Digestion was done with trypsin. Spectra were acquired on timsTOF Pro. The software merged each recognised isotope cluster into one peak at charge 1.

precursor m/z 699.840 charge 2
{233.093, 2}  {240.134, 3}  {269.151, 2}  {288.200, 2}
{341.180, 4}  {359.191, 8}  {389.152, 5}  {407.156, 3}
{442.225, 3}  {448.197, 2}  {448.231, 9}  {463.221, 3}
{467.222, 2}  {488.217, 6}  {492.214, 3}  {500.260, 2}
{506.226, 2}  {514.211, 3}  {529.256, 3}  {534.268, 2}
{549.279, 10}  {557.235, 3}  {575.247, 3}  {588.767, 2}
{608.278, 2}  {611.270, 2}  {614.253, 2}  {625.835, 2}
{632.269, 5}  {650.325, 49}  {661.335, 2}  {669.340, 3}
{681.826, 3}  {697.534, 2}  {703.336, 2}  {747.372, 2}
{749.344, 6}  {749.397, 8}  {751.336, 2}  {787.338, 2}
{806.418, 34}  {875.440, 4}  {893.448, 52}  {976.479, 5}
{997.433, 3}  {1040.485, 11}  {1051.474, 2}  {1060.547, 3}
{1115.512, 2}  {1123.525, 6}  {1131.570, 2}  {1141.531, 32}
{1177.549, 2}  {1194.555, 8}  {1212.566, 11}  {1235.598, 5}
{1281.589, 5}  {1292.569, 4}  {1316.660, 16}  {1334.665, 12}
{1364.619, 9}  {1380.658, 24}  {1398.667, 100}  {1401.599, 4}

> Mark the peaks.
288.200 y2
448.231 y3
549.279 y4
650.325 y5
749.397 y6
806.418 y7
893.448 y8
1040.485 y9
1141.531 y10
1212.566 y11
359.191 b4
506.226 b5
749.344 b8
875.440 y8-H2O
976.479 y9-CH4SO
1123.525 y10-H2O
1194.555 y11-H2O
1235.598 y12-CH4SO
1281.589 y12-H2O
240.134 b3-H2O
341.180 b4-H2O
442.225 b5-CH4SO
488.217 b5-H2O
529.256 b6-CH4SO
575.247 b6-H2O
632.269 b7-H2O
1398.667 p
407.156 int SATM[Oxidation]

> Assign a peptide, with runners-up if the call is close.
VSATM[Oxidation]SGVTTC[Carbamidomethyl]LR (0.99)

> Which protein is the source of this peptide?
Tubulin beta-4A chain (Tubb4a, Q9D6F9), residues 229 to 241; it is shared, with other genes numbering 4.

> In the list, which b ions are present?
b4, b5 and b8.